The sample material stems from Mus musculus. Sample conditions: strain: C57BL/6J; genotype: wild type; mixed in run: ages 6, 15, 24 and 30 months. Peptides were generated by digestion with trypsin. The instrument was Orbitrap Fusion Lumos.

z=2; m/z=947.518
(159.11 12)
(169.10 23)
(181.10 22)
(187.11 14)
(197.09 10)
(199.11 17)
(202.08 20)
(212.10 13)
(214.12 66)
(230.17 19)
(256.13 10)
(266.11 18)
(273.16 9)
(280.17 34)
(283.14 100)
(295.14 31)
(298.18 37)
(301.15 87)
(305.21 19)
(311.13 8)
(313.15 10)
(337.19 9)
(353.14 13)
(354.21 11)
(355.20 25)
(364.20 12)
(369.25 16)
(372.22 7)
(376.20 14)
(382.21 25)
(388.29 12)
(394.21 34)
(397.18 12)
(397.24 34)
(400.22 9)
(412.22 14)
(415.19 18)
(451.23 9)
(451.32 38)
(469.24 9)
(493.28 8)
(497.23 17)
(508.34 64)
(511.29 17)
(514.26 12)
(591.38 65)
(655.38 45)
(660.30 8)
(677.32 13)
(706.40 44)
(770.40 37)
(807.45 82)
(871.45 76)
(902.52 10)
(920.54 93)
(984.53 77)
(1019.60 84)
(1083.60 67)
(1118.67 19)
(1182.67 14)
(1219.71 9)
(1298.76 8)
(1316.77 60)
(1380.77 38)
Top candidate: VNSVNPTVVLTDM[Oxidation]GK[TMTpro] (0.99)
Modifications: oxidation on M13 and a TMTpro tag on K15
Intensity explained: 84%
Bonds covered: 12 of 14
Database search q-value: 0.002
Precursor neutral mass: 1893.021 Da
Assignments: internal SV-CO at 159.11, internal SV-H2O at 169.10, internal PT-H2O at 181.10, internal SV at 187.11, b2-NH3 at 197.09, internal PT at 199.11, internal NS at 202.08, internal NP at 212.10, b2 at 214.12, a3 at 273.16, internal PTV-H2O at 280.17, b3-H2O at 283.14, internal NPT-H2O at 295.14, internal PTV at 298.18, b3 at 301.15, cleaved tag at 305.21, internal NPT at 313.15, a4 at 372.22, b4-H2O at 382.21, internal PTVV at 397.24, b4 at 400.22, internal VNPT at 412.22, internal NSVN at 415.19, y1 at 451.32, b5-NH3 at 497.23, y2 at 508.34, b5 at 514.26, y3-CH4SO at 591.38, y3 at 655.38, y4-CH4SO at 706.40, y4 at 770.40, y5-CH4SO at 807.45, y5 at 871.45, y6-CH4SO at 920.54, y6 at 984.53, y7-CH4SO at 1019.60, y7 at 1083.60, y8-CH4SO at 1118.67, y8 at 1182.67, y9-CH4SO at 1219.71, y10-CH4SO at 1316.77, y10 at 1380.77